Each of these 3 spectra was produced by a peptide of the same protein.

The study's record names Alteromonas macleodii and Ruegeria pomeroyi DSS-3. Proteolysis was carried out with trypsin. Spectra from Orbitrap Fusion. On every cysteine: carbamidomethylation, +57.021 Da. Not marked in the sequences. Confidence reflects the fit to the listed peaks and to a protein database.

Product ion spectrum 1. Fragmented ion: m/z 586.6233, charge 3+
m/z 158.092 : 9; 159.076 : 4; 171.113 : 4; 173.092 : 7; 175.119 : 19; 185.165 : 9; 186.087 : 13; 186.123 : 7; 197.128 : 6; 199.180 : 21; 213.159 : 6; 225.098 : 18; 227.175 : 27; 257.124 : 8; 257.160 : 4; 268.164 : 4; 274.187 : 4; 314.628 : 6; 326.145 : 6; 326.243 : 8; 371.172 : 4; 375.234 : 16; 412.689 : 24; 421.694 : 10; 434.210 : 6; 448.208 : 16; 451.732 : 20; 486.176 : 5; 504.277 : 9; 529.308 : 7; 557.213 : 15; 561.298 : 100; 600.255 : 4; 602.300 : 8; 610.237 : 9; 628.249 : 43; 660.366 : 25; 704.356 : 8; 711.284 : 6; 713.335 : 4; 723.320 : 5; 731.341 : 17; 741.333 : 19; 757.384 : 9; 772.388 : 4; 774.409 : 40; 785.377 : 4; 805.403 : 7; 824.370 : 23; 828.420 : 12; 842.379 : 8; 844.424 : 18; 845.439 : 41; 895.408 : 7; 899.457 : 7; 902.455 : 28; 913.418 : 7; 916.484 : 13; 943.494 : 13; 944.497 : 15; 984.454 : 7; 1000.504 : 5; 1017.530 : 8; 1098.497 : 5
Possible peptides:
- SHTCAALTAANVGETVR (near certain)
Peak assignments:
175.119  y1
274.187  y2
375.234  y3
504.277  y4
561.298  y5
660.366  y6
774.409  y7
845.439  y8
916.484  y9
1017.530  y10
225.098  b2
326.145  b3
486.176  b4
557.213  b5
628.249  b6
314.628  b6(2+)
741.333  b7
371.172  b7(2+)
842.379  b8
421.694  b8(2+)
913.418  b9
984.454  b10
1098.497  b11
158.092  y1-17
257.160  y2-17
757.384  y7-17
828.420  y8-17
899.457  y9-17
1000.504  y10-17
610.237  b6-18
723.320  b7-18
824.370  b8-18
412.689  b8-18(2+)
895.408  b9-18
448.208  b9-18(2+)
600.255  a6
713.335  a7
173.092  int. TA
186.087  int. AN
257.124  int. AAN

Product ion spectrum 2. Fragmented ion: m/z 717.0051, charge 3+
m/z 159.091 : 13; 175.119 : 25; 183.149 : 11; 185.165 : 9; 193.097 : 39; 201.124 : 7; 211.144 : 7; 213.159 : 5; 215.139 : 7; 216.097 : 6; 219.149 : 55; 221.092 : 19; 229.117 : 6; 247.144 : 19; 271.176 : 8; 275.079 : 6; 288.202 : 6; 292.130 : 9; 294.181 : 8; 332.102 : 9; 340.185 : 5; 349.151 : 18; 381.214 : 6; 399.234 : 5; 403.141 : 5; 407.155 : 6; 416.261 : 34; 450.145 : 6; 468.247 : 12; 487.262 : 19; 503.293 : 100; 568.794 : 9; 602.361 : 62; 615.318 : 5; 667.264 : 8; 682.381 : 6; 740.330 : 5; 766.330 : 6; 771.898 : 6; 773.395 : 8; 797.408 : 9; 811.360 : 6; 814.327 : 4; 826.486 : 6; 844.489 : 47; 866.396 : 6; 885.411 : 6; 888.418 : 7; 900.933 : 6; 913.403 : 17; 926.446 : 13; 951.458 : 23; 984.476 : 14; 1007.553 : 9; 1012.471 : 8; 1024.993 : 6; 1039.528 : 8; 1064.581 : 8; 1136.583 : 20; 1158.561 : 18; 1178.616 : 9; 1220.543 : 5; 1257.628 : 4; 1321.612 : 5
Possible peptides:
- GYQYDLACNGYELVSGAIR (near certain)
Peak assignments:
175.119  y1
288.202  y2
416.261  y4
503.293  y5
602.361  y6
844.489  y8
1007.553  y9
1064.581  y10
1178.616  y11
900.933  y16(2+)
221.092  b2
349.151  b3
740.330  b6
811.360  b7
271.176  y2-17
399.234  y4-17
1321.612  y12-17
193.097  a2
185.165  int. LV-28
201.124  int. DL-28
213.159  int. LV
216.097  int. SGA
229.117  int. DL
275.079  int. CN
292.130  int. YQ
332.102  int. CNG
403.141  int. ACNG
407.155  int. QYD

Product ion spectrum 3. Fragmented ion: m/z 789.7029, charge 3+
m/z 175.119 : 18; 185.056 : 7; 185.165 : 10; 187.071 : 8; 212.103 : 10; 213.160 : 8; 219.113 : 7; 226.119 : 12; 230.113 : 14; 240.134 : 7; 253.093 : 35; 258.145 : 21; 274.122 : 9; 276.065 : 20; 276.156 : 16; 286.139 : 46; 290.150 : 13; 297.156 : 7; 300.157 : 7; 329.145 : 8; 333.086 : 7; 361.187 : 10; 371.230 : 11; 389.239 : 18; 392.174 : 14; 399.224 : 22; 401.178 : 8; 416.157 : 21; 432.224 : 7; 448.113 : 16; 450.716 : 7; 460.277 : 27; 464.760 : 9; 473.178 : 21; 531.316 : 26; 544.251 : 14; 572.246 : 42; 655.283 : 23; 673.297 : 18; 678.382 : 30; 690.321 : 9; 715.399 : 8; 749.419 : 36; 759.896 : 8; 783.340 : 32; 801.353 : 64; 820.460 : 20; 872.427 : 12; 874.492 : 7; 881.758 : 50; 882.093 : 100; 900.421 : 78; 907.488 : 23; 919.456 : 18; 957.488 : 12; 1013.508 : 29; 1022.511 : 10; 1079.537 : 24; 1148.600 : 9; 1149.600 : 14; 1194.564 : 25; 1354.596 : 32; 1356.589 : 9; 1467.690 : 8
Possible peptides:
- DHYGVTQVLCDGDSAAFAALEK (near certain)
Peak assignments:
276.156  y2
389.239  y3
460.277  y4
531.316  y5
678.382  y6
749.419  y7
820.460  y8
907.488  y9
1022.511  y10
1079.537  y11
1194.564  y12
1354.596  y13
1467.690  y14
253.093  b2
416.157  b3
473.178  b4
572.246  b5
673.297  b6
801.353  b7
401.178  b7(2+)
900.421  b8
450.716  b8(2+)
1013.508  b9
258.145  y2-18
371.230  y3-18
655.283  b6-18
783.340  b7-18
392.174  b7-18(2+)
544.251  a5
872.427  a8
185.165  int. VL-28
212.103  int. TQ-18
213.160  int. VL
219.113  int. AF
230.113  int. TQ
274.122  int. LC
276.065  int. CD
290.150  int. AAF
333.086  int. CDG
361.187  int. AAFA
448.113  int. CDGD

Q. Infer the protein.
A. Aspartate--tRNA(Asp/Asn) ligase (aspS, Q5LUX6, Ruegeria pomeroyi).

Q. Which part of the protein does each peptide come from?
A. SHTCAALTAANVGETVR (6-22), DHYGVTQVLCDGDSAAFAALEK (43-64), GYQYDLACNGYELVSGAIR (477-495).

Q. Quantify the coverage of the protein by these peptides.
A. 10% of the protein: 58 of 593 residues.